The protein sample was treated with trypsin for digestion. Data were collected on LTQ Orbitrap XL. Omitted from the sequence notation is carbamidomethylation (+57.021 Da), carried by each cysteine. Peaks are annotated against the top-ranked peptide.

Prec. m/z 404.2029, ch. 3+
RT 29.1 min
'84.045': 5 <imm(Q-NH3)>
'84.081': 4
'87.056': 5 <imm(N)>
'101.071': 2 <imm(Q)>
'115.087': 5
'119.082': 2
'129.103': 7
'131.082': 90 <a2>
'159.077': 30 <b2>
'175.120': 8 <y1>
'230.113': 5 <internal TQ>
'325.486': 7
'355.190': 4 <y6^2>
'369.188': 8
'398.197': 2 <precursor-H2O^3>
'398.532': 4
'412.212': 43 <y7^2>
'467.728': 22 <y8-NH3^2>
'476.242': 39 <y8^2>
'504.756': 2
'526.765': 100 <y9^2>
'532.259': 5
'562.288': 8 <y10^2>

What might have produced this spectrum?
1. SATQNYGTGRR: 99%

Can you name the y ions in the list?
y1, y6, y7, y8, y9 and y10.

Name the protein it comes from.
Small ribosomal subunit protein uS9 (rpsI, Q88N96), residues 2 to 12.

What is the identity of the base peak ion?
Ion: y9^2. m/z: 526.765. Corresponds to the last 9 residues (TQNYGTGRR), charge 2+.